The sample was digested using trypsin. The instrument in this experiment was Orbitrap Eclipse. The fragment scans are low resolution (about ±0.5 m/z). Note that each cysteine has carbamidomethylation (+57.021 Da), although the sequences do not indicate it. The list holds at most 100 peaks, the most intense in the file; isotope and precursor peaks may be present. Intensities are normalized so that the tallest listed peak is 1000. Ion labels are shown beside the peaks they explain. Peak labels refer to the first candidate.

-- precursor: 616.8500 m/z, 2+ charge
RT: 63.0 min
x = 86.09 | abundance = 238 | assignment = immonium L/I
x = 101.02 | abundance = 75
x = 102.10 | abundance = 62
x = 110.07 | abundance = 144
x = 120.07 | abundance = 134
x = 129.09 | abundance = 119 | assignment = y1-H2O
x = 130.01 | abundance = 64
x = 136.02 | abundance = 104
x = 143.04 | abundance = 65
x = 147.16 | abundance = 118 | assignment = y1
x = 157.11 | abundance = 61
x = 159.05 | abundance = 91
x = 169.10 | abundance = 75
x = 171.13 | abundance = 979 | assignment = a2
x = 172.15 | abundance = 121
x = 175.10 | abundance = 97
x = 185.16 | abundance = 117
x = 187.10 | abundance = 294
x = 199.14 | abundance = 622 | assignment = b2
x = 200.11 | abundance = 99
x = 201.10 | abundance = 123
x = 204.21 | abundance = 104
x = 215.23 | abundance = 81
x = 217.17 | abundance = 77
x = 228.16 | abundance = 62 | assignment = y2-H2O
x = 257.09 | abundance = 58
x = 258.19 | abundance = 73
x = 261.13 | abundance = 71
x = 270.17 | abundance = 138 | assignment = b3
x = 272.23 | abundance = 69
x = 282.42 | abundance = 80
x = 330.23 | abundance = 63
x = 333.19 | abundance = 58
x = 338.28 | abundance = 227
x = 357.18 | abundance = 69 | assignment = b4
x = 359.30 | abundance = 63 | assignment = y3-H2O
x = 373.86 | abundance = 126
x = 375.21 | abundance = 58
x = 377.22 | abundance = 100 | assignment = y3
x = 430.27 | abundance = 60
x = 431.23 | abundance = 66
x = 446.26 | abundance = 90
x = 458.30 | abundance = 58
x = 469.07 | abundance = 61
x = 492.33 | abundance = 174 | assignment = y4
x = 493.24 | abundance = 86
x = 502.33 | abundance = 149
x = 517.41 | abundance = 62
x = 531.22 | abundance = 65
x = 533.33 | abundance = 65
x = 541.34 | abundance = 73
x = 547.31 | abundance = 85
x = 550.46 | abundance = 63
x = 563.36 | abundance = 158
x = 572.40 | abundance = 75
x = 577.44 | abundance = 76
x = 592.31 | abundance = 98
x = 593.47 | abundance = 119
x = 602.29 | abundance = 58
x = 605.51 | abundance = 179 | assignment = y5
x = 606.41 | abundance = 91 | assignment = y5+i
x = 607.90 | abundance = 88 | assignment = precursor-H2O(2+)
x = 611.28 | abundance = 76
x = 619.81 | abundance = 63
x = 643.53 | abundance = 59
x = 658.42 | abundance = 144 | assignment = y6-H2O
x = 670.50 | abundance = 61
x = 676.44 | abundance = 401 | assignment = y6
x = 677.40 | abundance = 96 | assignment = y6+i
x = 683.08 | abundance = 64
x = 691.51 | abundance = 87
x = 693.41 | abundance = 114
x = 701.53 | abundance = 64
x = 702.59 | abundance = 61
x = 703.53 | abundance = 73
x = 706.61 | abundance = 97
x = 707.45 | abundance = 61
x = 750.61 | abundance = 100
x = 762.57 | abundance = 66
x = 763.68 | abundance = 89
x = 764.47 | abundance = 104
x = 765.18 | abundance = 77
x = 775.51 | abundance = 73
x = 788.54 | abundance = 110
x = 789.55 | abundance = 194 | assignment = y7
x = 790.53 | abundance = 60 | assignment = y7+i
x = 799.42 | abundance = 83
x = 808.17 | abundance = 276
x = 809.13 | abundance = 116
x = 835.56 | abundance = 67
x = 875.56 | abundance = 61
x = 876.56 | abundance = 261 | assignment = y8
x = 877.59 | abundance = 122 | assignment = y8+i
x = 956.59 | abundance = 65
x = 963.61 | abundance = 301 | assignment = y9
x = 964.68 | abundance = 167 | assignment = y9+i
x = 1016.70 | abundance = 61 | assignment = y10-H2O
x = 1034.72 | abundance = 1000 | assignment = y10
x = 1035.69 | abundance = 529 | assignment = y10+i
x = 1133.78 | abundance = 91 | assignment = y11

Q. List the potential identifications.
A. VVASSLAIDMVK
Certainty: high, 99%